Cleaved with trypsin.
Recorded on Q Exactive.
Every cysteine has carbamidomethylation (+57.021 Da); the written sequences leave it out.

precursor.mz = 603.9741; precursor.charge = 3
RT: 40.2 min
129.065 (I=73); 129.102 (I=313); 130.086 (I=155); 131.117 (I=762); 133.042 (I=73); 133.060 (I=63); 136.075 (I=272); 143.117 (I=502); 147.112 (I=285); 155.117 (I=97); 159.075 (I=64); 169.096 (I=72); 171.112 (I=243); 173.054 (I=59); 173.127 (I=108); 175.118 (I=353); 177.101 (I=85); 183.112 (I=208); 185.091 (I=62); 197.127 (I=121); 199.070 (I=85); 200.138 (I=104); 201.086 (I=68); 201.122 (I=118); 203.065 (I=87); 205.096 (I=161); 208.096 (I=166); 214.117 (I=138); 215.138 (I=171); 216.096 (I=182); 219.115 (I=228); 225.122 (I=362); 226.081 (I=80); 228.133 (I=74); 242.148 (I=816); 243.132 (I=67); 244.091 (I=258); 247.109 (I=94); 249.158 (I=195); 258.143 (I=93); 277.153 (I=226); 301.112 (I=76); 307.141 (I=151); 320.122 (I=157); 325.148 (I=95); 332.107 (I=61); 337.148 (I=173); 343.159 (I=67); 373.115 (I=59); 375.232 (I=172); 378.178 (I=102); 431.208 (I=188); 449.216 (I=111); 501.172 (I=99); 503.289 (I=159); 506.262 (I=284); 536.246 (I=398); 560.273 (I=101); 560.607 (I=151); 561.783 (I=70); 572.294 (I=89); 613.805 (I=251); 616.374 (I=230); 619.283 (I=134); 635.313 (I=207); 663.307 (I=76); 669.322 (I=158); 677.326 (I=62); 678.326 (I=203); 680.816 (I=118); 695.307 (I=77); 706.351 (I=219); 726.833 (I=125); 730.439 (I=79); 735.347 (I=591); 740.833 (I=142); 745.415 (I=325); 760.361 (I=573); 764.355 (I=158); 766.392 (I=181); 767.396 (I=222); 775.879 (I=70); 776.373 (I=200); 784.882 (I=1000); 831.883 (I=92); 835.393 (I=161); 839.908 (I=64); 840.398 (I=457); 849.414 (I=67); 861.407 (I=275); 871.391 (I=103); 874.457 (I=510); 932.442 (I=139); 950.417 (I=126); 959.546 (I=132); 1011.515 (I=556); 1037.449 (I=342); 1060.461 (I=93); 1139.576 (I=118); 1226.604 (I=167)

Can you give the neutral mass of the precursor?
Multiplying (m/z − 1.00728) by 3 gives a neutral mass of 1808.900 Da.

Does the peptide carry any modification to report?
No modification to report.

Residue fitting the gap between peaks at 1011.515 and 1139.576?
The difference is 128.061, which corresponds to glutamine (Q), residue mass 128.059.

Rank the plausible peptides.
LQVNESQHEELQTVR
Assignment confidence: 0.99

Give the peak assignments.
int TV-CO 173.127 | y1+ 175.118 | int TV-H2O 183.112 | int QV-CO 200.138 | int TV 201.122 | int VN 214.117 | int EL-CO 215.138 | int SQ 216.096 | b2-NH3+ 225.122 | int NE-H2O 226.081 | int QV 228.133 | b2+ 242.148 | int EL 243.132 | int NE 244.091 | int VNE-H2O 325.148 | int VNE 343.159 | y3+ 375.232 | y4+ 503.289 | y8++ 506.262 | y10++ 613.805 | y5+ 616.374 | y11-H2O++ 669.322 | y11++ 678.326 | y12-NH3++ 726.833 | y12++ 735.347 | y6+ 745.415 | y13-H2O++ 775.879 | y13-NH3++ 776.373 | y13++ 784.882 | y14-H2O++ 839.908 | y14-NH3++ 840.398 | y7+ 874.457 | y8+ 1011.515 | y9+ 1139.576 | y10+ 1226.604